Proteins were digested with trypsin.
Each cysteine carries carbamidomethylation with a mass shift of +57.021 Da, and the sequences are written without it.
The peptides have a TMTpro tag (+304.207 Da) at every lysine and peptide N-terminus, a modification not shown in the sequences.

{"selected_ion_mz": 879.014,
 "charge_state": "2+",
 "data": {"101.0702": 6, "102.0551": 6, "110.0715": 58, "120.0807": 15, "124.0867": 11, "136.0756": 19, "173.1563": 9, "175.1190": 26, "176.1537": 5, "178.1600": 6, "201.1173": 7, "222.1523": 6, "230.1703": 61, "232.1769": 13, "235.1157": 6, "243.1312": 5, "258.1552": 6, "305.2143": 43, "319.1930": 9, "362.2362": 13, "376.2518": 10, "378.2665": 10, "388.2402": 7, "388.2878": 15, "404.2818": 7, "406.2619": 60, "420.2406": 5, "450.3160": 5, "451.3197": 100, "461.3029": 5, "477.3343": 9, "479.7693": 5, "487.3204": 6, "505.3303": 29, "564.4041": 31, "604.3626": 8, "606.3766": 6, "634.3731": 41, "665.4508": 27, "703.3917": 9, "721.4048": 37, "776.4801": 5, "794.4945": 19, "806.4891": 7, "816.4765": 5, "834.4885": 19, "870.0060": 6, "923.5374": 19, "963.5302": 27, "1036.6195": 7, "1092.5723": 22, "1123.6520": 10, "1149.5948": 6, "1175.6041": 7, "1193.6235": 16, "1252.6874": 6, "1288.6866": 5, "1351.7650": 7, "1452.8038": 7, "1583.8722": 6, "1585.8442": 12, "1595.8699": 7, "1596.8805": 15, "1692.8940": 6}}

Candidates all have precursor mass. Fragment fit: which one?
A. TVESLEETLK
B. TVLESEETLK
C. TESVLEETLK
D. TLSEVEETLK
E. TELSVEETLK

A = TVESLEETLK. The matched b and y ions number 17 for A, 13 for B, 13 for C, 12 for D and 11 for E.

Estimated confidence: secure, 99%
Labelled peaks: 451.3197 is y1 +K, 564.4041 is y2 +L, 665.4508 is y3 +T, 794.4945 is y4 +E, 923.5374 is y5 +E, 1036.6195 is y6 +L, 1123.6520 is y7 +S, 1252.6874 is y8 +E, 1351.7650 is y9 +V, 406.2619 is b1 +T, 505.3303 is b2 +V, 634.3731 is b3 +E, 721.4048 is b4 +S, 834.4885 is b5 +L, 963.5302 is b6 +E, 1092.5723 is b7 +E, 1193.6235 is b8 +T, 776.4801 is y4-H2O, 487.3204 is b2-H2O, 703.3917 is b4-H2O, 816.4765 is b5-H2O, 1175.6041 is b8-H2O, 1288.6866 is b9-H2O, 378.2665 is a1, 477.3343 is a2, 606.3766 is a3, 806.4891 is a5, 870.0060 is parent-H2O++, 102.0551 is immonium E, 305.2143 is intact tag